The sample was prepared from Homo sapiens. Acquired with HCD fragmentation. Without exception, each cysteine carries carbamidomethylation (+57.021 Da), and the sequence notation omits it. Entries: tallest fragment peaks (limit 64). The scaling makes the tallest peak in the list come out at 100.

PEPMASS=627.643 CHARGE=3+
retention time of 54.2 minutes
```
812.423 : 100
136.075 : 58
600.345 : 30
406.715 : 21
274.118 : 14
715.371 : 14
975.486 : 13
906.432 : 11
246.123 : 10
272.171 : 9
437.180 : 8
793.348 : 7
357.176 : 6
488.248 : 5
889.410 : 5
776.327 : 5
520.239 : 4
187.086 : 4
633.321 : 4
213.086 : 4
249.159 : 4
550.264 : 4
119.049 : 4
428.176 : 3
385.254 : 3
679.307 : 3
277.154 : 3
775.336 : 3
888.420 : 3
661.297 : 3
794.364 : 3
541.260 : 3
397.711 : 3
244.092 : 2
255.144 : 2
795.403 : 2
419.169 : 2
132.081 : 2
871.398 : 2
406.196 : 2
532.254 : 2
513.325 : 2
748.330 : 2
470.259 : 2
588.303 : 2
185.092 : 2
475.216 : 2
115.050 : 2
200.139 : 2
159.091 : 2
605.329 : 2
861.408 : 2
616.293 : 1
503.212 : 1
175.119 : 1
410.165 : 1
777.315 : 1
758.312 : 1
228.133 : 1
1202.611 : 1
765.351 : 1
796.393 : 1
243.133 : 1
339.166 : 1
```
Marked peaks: [(175.12, "y1"), (272.17, "y2"), (385.25, "y3"), (600.35, "y5"), (715.37, "y6"), (812.42, "y7"), (406.72, "y7²⁺"), (975.49, "y8"), (488.25, "y8²⁺"), (1202.61, "y10"), (274.12, "b2"), (437.18, "b3"), (550.26, "b4"), (679.31, "b5"), (793.35, "b6"), (906.43, "b7"), (255.14, "y2-NH3"), (795.40, "y7-NH3"), (397.71, "y7-H2O²⁺"), (419.17, "b3-H2O"), (532.25, "b4-H2O"), (661.30, "b5-H2O"), (775.34, "b6-H2O"), (776.33, "b6-NH3"), (888.42, "b7-H2O"), (889.41, "b7-NH3"), (246.12, "a2"), (765.35, "a6"), (185.09, "PD-CO internal"), (200.14, "NI-CO internal"), (213.09, "PD internal"), (228.13, "NI internal"), (243.13, "LE internal"), (244.09, "EN internal"), (249.16, "YL-CO internal"), (277.15, "YL internal"), (339.17, "LEN-H2O internal"), (357.18, "LEN internal"), (406.20, "YLE internal"), (428.18, "PDSQ internal"), (470.26, "LENI internal"), (520.24, "YLEN internal"), (541.26, "PDSQI internal"), (136.08, "Imm-Y"), (159.09, "Imm-W")]
Putative IDs:
1) SWYLENIYPDSQIPR - 99%
Mods: none
Explained intensity: 91%